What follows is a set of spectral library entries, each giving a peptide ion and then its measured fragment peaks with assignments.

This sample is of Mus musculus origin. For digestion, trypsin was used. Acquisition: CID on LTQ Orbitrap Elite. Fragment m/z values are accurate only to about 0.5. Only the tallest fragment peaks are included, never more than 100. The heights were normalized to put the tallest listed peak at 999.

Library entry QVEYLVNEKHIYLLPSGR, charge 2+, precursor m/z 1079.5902
340.3 21 b3-NH3
416.2 338 y4
417.2 82 y4 isotope
502.2 27 b4-H2O
503.2 60 b4-NH3
529.3 198 y5
530.3 72 y5 isotope
588.4 27
615.4 69 b5-H2O
616.3 87 b5-NH3
617.3 51
633.2 23 b5
642.4 112 y6
643.4 41 y6 isotope
714.3 66
715.3 65
732.4 24 b6
763.6 28 y13++
764.4 21
805.5 387 y7
806.4 173 y7 isotope
807.5 42
820.5 68
893.4 32
902.1 265
918.6 148 y8
919.6 84 y8 isotope
948.9 27
957.6 117
958.5 132 b8-NH3
959.4 66 b8-NH3 isotope
966.1 53 y16++
967.2 90
992.8 22
1000.0 42
1009.7 27
1031.5 27
1038.4 38
1050.2 28
1051.2 26
1053.6 42
1055.6 469 y9
1056.7 277 y9 isotope
1057.6 95
1058.5 50
1059.5 159
1061.8 148
1062.9 999
1069.2 29
1071.0 836 precursor-H2O++
1085.5 66
1086.5 38
1183.7 175 y10
1184.7 167
1185.7 41
1204.7 33
1205.6 88
1206.6 56
1207.6 25
1222.7 48 b10-H2O
1223.7 28
1230.4 28
1312.8 46 y11
1313.8 56
1315.0 32
1319.8 27
1335.8 78 b11-H2O
1336.7 146 b11-NH3
1337.7 90 b11-NH3 isotope
1338.8 42
1353.7 77 b11
1354.6 42 b11 isotope
1410.8 30
1426.9 222 y12
1427.8 213 y12 isotope
1428.7 62
1429.9 22
1436.5 22
1499.8 62 b12-NH3
1500.9 46 b12-NH3 isotope
1525.9 94 y13
1526.9 120
1527.9 32
1529.0 25
1612.9 106 b13-NH3
1613.9 112 b13-NH3 isotope
1614.9 34
1630.0 35 b13
1630.9 45
1638.9 43 y14
1640.0 39 y14 isotope
1725.0 106 b14-H2O
1726.0 233 b14-NH3
1726.9 263 b14-NH3 isotope
1728.0 116
1729.3 30
1743.0 88 b14
1744.1 97 b14 isotope
1745.1 43
1745.9 24
Certainty: 0.99